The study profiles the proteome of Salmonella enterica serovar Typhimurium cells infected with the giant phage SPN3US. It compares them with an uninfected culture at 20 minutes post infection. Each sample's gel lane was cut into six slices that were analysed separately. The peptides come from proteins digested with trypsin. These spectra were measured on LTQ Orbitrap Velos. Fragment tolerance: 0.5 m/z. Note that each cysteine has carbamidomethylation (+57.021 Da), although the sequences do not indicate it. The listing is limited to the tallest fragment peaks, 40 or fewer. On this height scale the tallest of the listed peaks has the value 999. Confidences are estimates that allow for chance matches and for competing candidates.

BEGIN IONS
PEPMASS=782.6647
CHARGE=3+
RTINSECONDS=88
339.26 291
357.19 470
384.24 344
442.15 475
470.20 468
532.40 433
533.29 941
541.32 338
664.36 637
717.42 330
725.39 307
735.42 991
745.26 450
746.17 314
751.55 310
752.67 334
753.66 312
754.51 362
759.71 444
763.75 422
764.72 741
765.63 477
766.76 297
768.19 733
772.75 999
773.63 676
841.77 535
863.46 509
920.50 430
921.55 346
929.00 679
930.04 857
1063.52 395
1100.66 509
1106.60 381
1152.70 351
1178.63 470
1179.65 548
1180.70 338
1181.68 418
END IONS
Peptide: EMNIADYDAELW[Dioxidation]QAMEQEK
Match confidence: 40%
Measured neutral mass: 2344.972 Da
Peak identities: y4 at 533.29, b5-H2O or y8²⁺ at 541.32, y5 at 664.36, y6 at 735.42, b14²⁺ at 841.77, y7 at 863.46, y15²⁺ at 930.04, b18²⁺ at 1100.66